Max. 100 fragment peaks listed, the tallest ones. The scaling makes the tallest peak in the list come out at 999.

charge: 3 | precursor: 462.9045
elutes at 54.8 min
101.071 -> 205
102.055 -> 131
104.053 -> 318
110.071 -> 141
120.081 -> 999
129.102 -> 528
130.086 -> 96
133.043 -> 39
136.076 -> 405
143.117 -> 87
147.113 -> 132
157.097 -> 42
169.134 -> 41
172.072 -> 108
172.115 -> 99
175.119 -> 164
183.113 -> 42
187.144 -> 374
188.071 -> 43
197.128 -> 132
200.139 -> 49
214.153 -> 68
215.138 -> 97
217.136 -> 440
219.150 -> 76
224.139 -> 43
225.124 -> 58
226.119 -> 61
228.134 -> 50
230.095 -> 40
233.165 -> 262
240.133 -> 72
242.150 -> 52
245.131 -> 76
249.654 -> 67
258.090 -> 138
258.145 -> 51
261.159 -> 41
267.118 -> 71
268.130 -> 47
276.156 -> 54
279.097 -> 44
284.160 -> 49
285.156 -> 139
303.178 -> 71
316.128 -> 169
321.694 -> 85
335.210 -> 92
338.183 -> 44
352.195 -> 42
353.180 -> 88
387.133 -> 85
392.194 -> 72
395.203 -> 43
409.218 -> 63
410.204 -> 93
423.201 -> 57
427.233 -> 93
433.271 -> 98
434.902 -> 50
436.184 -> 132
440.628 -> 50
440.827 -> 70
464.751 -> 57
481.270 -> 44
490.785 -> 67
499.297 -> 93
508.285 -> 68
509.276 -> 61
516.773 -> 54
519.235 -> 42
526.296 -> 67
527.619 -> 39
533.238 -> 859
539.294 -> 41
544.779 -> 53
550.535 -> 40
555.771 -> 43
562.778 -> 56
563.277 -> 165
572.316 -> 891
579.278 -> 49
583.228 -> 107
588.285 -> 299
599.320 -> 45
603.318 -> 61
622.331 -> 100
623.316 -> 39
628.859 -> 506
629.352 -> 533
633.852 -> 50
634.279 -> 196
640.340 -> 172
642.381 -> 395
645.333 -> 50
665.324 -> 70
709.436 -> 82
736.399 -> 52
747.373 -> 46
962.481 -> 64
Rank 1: QLQGVNLTPC(cam)EK, probability 99%
Modified residues: carbamidomethylation on C10
Molecular formula: C58H99N17O20S
Calculated mass: 1385.6973 Da
Error: -4.1 ppm
Explained intensity: 29%
Backbone bonds with an ion: 9 of 11
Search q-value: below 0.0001
Neutral mass: 1385.692 Da
Matched peaks: 533.24 -> y4; 129.10 -> y1-H2O; 101.07 -> a1; 634.28 -> y5; 640.34 -> b6; 285.16 -> internal-QGV; 147.11 -> y1; 436.18 -> y3; 102.06 -> E immonium; 622.33 -> b6-H2O; 130.09 -> y1-NH3; 427.23 -> b4; 410.20 -> b4-NH3; 353.18 -> b3-NH3; 387.13 -> internal-PC(cam)E; 267.12 -> y4^2; 214.15 -> a2; 508.29 -> b5-H2O; 526.30 -> b5; 409.22 -> b4-H2O; 509.28 -> b5-NH3; 225.12 -> b2-NH3; 276.16 -> y2; 736.40 -> b7-NH3; 242.15 -> b2; 258.15 -> y2-H2O; 747.37 -> y6; 224.14 -> b2-H2O; 352.20 -> b3-H2O; 623.32 -> b6-NH3; 133.04 -> C(cam) immonium

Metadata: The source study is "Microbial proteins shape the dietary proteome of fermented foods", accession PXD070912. The sample: material: tempeh; extract: SDS lysate, S-Trap tryptic peptides. Protease used: trypsin. Peptides were fragmented with HCD and the spectra were recorded on Orbitrap Exploris 480.